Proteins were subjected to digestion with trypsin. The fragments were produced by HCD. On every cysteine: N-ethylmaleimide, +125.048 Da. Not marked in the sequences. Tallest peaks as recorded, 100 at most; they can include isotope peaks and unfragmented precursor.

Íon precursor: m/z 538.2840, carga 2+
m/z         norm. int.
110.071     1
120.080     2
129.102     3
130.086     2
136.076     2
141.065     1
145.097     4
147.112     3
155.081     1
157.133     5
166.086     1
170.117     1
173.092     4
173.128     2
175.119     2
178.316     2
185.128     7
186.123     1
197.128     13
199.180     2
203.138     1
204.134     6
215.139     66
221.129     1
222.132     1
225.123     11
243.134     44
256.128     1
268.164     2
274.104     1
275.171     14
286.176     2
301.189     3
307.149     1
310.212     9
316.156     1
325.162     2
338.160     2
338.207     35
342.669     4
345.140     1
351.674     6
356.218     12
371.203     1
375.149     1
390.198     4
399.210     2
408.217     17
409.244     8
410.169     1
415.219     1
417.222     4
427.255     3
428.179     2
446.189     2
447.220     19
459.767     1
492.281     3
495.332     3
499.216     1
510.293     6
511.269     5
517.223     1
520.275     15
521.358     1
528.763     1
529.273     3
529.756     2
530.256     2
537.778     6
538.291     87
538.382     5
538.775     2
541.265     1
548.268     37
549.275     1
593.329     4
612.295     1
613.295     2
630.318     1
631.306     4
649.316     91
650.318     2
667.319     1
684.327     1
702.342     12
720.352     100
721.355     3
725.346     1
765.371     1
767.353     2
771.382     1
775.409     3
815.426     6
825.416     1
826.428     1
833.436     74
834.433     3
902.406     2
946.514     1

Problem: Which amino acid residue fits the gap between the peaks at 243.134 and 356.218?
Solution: They sit 113.084 apart, and that matches leucine or isoleucine (L/I) (residue mass 113.084).

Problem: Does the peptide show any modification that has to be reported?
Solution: Nope.

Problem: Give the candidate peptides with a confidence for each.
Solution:
1. ELLATTGDAGK: 99%

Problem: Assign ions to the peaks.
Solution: y8 = 720.352 | y7 = 649.316 | y9 = 833.436 | a2 = 215.139 | b2 = 243.134 | y6 = 548.268 | b3-H2O = 338.207 | y5 = 447.220 | y9-H2O^2 = 408.217 | y3 = 275.171 | b3 = 356.218 | y8-H2O = 702.342 | b2-H2O = 225.123 | b4-H2O = 409.244 | internal-LA = 185.128 | y8-H2O^2 = 351.674 | b5-H2O = 510.293 | y2 = 204.134 | y9-H2O = 815.426 | internal-LA-CO = 157.133 | y7-H2O = 631.306 | y4 = 390.198 | y9^2 = 417.222 | internal-AT = 173.092 | internal-AT-CO = 145.097 | y1-H2O = 129.102 | y8 isotope = 721.355 | y1 = 147.112 | b4 = 427.255 | y9 isotope = 834.433 | y7 isotope = 650.318 | y7^2 = 325.162 | y6-H2O = 530.256 | y1-NH3 = 130.086 | internal-LAT = 286.176 | internal-LAT-H2O = 268.164 | y10 = 946.514 | internal-TTGD = 375.149 | internal-TGD = 274.104 | y7-H2O^2 = 316.156 | internal-TGDA = 345.140 | y2-H2O = 186.123 | y6 isotope = 549.275 | internal-AT-H2O = 155.081

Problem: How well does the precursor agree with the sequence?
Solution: The theoretical m/z is 538.2851, which gives an error of -2.1 ppm.

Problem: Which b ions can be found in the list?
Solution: b2, b3 and b4.